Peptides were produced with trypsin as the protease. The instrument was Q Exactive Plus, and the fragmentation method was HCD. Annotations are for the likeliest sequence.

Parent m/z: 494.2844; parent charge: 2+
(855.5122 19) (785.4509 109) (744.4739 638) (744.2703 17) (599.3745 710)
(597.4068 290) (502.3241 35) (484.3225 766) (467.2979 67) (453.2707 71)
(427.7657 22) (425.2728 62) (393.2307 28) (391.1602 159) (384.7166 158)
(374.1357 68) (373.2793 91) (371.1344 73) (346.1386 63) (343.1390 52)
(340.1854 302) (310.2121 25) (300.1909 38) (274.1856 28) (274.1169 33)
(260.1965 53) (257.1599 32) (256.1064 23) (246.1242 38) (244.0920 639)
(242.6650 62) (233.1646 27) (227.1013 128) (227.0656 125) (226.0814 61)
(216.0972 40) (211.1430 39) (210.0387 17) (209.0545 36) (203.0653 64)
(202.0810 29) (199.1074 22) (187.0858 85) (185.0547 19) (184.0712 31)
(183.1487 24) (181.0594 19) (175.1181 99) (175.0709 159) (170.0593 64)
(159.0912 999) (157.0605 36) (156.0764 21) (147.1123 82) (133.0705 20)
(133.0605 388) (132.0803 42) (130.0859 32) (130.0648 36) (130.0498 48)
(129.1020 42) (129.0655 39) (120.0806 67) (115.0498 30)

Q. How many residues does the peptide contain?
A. It has 8 residues.

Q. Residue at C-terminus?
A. Arginine [R].

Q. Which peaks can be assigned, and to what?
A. {"y1+ +R": 175.1181, "y2+ +V": 274.1856, "y4+ +PI": 484.3225, "y4++": 242.6650, "y5+ +L": 597.4068, "y6+ +F": 744.4739, "b2+ +DQ": 244.0920, "b3+ +F": 391.1602, "y2-NH3+": 257.1599, "y4-NH3+": 467.2979, "y7-NH3+": 855.5122, "b2-H2O+": 226.0814, "b2-NH3+": 227.0656, "b3-NH3+": 374.1357, "a2+": 216.0972, "internal LP-CO": 183.1487, "internal LP": 211.1430, "internal PIV": 310.2121, "imm. F": 120.0806}

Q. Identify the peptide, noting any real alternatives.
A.
1. DQFLPIVR: high
Another precursor seems to contribute: DSWPELIK (2+), giving y1+ 147.1123, b2+ 203.0653, y2+ 260.1965, y3+ 373.2793, y4+ 502.3241, y5+ 599.3745, y6+ 785.4509